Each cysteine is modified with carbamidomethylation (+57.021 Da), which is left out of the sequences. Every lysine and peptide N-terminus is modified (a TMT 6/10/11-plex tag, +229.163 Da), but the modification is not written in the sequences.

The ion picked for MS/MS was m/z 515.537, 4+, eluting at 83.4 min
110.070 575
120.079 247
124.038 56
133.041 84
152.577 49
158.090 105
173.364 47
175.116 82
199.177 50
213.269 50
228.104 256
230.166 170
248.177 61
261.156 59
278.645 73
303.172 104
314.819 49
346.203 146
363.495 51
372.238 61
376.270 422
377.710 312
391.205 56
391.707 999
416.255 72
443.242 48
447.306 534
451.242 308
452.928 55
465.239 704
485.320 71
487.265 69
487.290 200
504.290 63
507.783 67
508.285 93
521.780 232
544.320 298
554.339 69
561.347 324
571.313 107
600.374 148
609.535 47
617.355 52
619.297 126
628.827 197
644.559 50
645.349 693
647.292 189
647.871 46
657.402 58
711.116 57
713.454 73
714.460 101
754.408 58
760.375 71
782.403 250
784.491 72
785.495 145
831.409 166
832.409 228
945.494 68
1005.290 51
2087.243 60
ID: AALCHFIVDELNAK
Confidence: 90%
Mods: only the fixed ones | Formula: C87[13C]8H153N21[15N]2O25S | Matched intensity: 62% | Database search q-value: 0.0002 | Order not shown by the fragments: A1-A2, E10-L11
Annotation:
  376.270 y1
  447.306 y2
  561.347 y3
  372.238 b2
  485.320 b3
  645.349 b4
  782.403 b5
  391.707 b5^2+
  465.239 b6^2+
  521.780 b7^2+
  571.313 b8^2+
  628.827 b9^2+
  544.320 y3-NH3
  657.402 y4-NH3
  451.242 y6-NH3^2+
  617.355 a4
  754.408 a5
  261.156 int(FI)
  110.070 immonium H
  120.079 immonium F
  133.041 immonium C(cam)
  230.166 cleaved tag

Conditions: Sampled organism(s): Mus musculus. The sample: run type: fraction series; material: striatum; mixed conditions: vehicle + L-dopa and sitagliptin + L-dopa; fraction: fraction 11. The digestion used trypsin. Instrument: Orbitrap Exploris 240; fragmentation: HCD.